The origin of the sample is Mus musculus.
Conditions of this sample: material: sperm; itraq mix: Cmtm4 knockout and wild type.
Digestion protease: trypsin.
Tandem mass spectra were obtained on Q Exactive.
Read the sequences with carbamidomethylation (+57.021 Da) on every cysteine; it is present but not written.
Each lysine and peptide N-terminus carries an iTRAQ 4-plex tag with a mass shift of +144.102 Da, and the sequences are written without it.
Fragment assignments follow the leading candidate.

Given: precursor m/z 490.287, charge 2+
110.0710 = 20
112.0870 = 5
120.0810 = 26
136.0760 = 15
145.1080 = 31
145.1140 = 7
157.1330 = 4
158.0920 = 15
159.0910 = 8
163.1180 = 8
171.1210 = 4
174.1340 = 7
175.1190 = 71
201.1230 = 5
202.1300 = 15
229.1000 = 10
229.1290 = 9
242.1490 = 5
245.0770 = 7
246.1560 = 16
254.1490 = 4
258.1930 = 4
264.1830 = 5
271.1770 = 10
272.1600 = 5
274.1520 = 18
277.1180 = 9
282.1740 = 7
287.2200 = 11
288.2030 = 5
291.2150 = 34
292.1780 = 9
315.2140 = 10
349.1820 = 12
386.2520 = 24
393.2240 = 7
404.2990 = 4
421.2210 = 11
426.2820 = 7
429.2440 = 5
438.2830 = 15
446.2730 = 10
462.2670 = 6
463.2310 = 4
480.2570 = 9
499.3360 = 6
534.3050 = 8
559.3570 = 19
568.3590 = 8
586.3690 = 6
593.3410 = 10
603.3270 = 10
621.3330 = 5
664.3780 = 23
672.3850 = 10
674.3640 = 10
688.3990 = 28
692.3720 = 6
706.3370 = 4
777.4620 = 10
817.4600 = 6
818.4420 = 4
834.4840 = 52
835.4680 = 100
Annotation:
- 175.1190: y1 +R
- 288.2030: y2 +I
- 446.2730: y4 +SA
- 559.3570: y5 +I
- 688.3990: y6 +E
- 292.1780: b1 +F
- 421.2210: b2 +E
- 534.3050: b3 +I
- 621.3330: b4 +S
- 692.3720: b5 +A
- 158.0920: y1-NH3
- 271.1770: y2-NH3
- 429.2440: y4-NH3
- 603.3270: b4-H2O
- 674.3640: b5-H2O
- 264.1830: a1
- 393.2240: a2
- 593.3410: a4
- 664.3780: a5
- 254.1490: internal-ISA-H2O
- 272.1600: internal-ISA
- 112.0870: Imm-R-NH3
- 120.0810: Imm-F
- 145.1080: intact tag
Call: FEISAIR (secure, 99%)
Explained intensity: 39% | Bonds covered: 6 of 6